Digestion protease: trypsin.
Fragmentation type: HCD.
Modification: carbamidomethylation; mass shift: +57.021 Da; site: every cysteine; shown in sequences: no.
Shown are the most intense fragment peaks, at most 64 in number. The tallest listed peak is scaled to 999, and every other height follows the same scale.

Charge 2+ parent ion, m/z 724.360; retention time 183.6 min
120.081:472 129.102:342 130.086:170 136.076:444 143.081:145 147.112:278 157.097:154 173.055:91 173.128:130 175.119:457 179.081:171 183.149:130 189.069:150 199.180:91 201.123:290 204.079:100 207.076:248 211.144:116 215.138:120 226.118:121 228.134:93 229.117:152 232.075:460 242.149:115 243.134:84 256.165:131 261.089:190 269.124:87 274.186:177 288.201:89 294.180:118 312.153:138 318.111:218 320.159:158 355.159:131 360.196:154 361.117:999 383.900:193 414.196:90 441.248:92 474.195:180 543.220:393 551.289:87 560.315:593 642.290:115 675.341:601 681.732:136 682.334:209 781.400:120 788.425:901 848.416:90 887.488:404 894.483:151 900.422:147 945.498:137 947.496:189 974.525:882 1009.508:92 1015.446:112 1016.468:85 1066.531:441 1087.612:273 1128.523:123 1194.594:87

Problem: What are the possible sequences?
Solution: [Carbamyl]-GMELSVLDSLNAR
Confidence: secure, 99%

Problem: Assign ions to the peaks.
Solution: 175.119 (y1) | 360.196 (y3) | 560.315 (y5) | 675.341 (y6) | 788.425 (y7) | 887.488 (y8) | 974.525 (y9) | 1087.612 (y10) | 232.075 (b2) | 361.117 (b3) | 543.220 (b5-H2O) | 642.290 (b6-H2O) | 204.079 (a2) | 173.128 (internal LS-CO) | 201.123 (internal LS) | 215.138 (internal EL-CO) | 228.134 (internal LN) | 229.117 (internal LD) | 243.134 (internal EL) | 261.089 (internal ME)

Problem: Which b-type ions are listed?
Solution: b2 and b3.

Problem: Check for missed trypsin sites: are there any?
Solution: The peptide contains none.

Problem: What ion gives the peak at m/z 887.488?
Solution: m/z 887.488, ion y8, the last 8 residues (VLDSLNAR), charge 1+.